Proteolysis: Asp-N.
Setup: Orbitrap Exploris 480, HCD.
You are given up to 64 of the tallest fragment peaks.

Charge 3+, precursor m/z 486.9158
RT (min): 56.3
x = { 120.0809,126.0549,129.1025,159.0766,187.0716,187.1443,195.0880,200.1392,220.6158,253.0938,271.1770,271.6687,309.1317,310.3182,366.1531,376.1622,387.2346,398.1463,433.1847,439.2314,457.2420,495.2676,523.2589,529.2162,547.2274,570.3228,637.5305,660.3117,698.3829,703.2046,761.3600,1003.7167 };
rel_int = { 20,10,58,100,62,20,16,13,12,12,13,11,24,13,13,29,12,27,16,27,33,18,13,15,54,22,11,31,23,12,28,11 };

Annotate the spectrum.
ion	m/z
a2	159.0766
b2	187.0716
int(GH)	195.0880
int(AK)	200.1392
int(AAK)	271.1770
int(NGH)	309.1317
int(NGHG)	366.1531
y3	376.1622
y4	433.1847
b5-H2O	439.2314
b5	457.2420
y5	547.2274
b6	570.3228
y6	660.3117
b7	698.3829
y7	761.3600

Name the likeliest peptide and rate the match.
DAAKAIQTLNGHGY - confident

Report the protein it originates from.
Eukaryotic translation initiation factor 3 subunit G (LOC113494963, A0A7E5VLY5), residues 251 to 264.

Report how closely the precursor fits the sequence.
Theory gives m/z 486.9160; the error is then -0.5 ppm.

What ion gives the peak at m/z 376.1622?
m/z 376.1622, ion y3, the last 3 residues (HGY), charge 1+.

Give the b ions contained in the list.
b2, b5, b6 and b7.